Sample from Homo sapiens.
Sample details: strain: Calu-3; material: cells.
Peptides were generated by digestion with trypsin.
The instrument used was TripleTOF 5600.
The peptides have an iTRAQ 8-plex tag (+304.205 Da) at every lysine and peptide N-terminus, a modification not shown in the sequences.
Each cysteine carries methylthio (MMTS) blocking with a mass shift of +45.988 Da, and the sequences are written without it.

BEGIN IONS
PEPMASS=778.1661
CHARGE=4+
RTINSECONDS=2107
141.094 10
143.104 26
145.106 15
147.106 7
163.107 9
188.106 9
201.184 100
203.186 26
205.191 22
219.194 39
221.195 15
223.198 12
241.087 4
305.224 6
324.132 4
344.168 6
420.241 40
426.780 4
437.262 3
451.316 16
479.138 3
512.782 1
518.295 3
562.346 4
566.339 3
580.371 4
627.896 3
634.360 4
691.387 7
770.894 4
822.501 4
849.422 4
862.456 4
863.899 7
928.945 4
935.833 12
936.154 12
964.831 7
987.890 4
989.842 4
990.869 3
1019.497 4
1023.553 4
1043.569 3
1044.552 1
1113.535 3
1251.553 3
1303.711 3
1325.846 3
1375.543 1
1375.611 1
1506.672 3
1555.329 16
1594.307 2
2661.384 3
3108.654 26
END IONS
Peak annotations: 451.32 -> y1, 580.37 -> y2, 822.50 -> y4, 627.90 -> y5++, 420.24 -> b1, 426.78 -> b2++, 770.89 -> b8++, 863.90 -> b10++, 562.35 -> y2-H2O, 691.39 -> y3-H2O, 1555.33 -> prec++
ID: DKGDEEEEGEEKLEEK
Confidence in the match: confident, 99%
Molecular formula: C104[13C]28H217N31[15N]4O49; Precursor mass error: -1.0 ppm; Backbone bonds with an ion: 8 of 15; Protein match: Calnexin (CANX, P27824); Location: 536-551; Measured neutral mass: 3108.635 Da; Residues the ladder does not order: G3-E8, G9-E10, L13-E14